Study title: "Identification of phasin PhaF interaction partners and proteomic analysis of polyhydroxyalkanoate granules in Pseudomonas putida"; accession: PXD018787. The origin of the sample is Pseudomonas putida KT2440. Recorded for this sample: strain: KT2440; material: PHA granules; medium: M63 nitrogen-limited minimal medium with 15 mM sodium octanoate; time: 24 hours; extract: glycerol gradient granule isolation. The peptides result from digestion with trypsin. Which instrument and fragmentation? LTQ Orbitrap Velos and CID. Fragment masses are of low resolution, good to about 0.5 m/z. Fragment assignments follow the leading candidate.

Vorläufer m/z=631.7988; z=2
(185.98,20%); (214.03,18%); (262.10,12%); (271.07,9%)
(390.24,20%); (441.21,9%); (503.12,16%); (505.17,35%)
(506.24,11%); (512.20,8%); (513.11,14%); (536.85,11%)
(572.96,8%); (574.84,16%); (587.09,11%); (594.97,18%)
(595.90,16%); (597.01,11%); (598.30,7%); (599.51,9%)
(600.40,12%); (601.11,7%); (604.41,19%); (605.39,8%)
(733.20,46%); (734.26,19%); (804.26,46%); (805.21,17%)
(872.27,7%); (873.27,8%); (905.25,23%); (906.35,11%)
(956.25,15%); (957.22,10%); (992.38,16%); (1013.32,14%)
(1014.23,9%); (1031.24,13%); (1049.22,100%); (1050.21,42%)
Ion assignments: y2 +SR 262.10, y3 +Q 390.24, y4 +D 505.17, y6 +DL 733.20, y7 +A 804.26, y8 +T 905.25, y9 +S 992.38, y10 +G 1049.22, y11++ +V 574.84, b2 +(+57.02)-GV 214.03, b3 +G 271.07, b9 873.27, y5-NH3 601.11, b5-H2O 441.21, b6-H2O 512.20, a2 185.98, y4 13C 506.24, y6 13C 734.26, y7 13C 805.21, y8 13C 906.35, y10 13C 1050.21
Peptide call: (+57.02)-GVGSTADLDQSR (80%)